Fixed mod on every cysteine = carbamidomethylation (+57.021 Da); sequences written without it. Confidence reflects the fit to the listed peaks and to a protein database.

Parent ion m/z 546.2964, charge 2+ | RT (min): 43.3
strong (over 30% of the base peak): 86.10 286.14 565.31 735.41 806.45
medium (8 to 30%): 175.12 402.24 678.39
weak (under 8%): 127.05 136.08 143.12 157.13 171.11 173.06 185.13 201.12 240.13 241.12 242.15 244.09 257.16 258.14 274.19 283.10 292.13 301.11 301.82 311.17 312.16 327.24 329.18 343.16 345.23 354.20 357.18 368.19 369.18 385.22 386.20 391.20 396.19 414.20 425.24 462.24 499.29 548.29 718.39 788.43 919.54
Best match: GDIAGIYGAVR
Match probability: 99%
Modified residues: none | Molecular formula: C48H78N14O15 | Explained intensity: 92% | Taxon: Sordaria macrospora | Neutral mass: 1090.578 Da | Order taken from the database: G1-D2
Ion assignments:
  86.10 L/I immonium
  136.08 Y immonium
  143.12 internal GI-CO
  157.13 internal IA-CO
  171.11 internal GI
  173.06 b2
  175.12 y1
  185.13 internal IA
  242.15 internal IAG
  257.16 y2-NH3
  258.14 a3
  274.19 y2
  286.14 b3
  292.13 internal YGA
  329.18 a4
  345.23 y3
  357.18 b4
  385.22 y4-NH3
  386.20 a5
  391.20 internal GIYG
  396.19 b5-H2O
  402.24 y4
  414.20 b5
  548.29 y5-NH3
  565.31 y5
  678.39 y6
  718.39 y7-NH3
  735.41 y7
  806.45 y8
  919.54 y9

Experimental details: The sample under study is from Sordaria macrospora. Sample conditions: strain: R19027 (wild type); genotype: wild type; genome: PRJNA391581; material: mycelium; time: 7 days; medium: BMM liquid medium; method: trypsin digestion, pH 8. Peptides were produced with trypsin as the protease.